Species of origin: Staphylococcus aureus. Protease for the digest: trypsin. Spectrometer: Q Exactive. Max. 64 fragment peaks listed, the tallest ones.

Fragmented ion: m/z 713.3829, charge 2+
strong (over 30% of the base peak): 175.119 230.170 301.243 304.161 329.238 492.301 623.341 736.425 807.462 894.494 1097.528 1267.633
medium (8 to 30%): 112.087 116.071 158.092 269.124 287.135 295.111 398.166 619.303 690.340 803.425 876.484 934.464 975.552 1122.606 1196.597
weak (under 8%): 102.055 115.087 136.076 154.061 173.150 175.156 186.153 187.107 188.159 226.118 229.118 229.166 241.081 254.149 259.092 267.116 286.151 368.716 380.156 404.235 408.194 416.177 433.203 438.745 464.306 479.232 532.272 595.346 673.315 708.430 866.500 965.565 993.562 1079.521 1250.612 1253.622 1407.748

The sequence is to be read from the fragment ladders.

Given a precursor m/z of 713.3829 and a charge of 2+, the neutral mass equals 1424.751 Da.

y ladder as read from the C-terminus, with water plus a proton (19.018) as the base:
y1 175.119: +156.101 = R
y2 304.161: +129.042 = E
y3 433.203: +129.042 = E
y4 532.272: +99.069 = V
y5 619.303: +87.031 = S
y6 690.340: +71.037 = A
y7 803.425: +113.085 = L/I
y8 934.464: +131.039 = M
y9 1097.528: +163.064 = Y
From the final y ion to the full peptide (MH+): 328.23 = V with the terminal +229.16

Stepping through the b ions from the N-terminus, beginning from a proton (1.007):
b1 329.238: +328.231 = V with the terminal +229.16
b2 492.301: +163.063 = Y
b3 623.341: +131.040 = M
b4 736.425: +113.084 = L/I
b5 807.462: +71.037 = A
b6 894.494: +87.032 = S
b7 993.562: +99.068 = V
b8 1122.606: +129.044 = E
Spacing between the final b ion and MH+ minus water: 285.14 = perhaps E + R, or V + W (order unknown)

matched_peptide = [+229.1629]-VYMIASVEER; calculated_mass = 1424.754 Da. The ladders do not distinguish L from I.

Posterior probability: 0.99
What each peak is:
| m/z | ion |
|---|---|
| 102.055 | E immonium |
| 112.087 | R-NH3 immonium |
| 136.076 | Y immonium |
| 158.092 | y1-NH3 |
| 175.119 | y1 |
| 187.107 | SV internal |
| 229.118 | VE internal |
| 230.170 | whole tag |
| 241.081 | EE-H2O internal |
| 259.092 | EE internal |
| 267.116 | YM-CO internal |
| 286.151 | y2-H2O |
| 287.135 | y2-NH3 |
| 295.111 | YM internal |
| 301.243 | a1 |
| 304.161 | y2 |
| 329.238 | b1 |
| 408.194 | YMI internal |
| 416.177 | y3-NH3 |
| 433.203 | y3 |
| 464.306 | a2 |
| 479.232 | YMIA internal |
| 492.301 | b2 |
| 532.272 | y4 |
| 595.346 | a3 |
| 619.303 | y5 |
| 623.341 | b3 |
| 673.315 | y6-NH3 |
| 690.340 | y6 |
| 708.430 | a4 |
| 736.425 | b4 |
| 803.425 | y7 |
| 807.462 | b5 |
| 866.500 | a6 |
| 876.484 | b6-H2O |
| 894.494 | b6 |
| 934.464 | y8 |
| 965.565 | a7 |
| 975.552 | b7-H2O |
| 993.562 | b7 |
| 1079.521 | y9-H2O |
| 1097.528 | y9 |
| 1122.606 | b8 |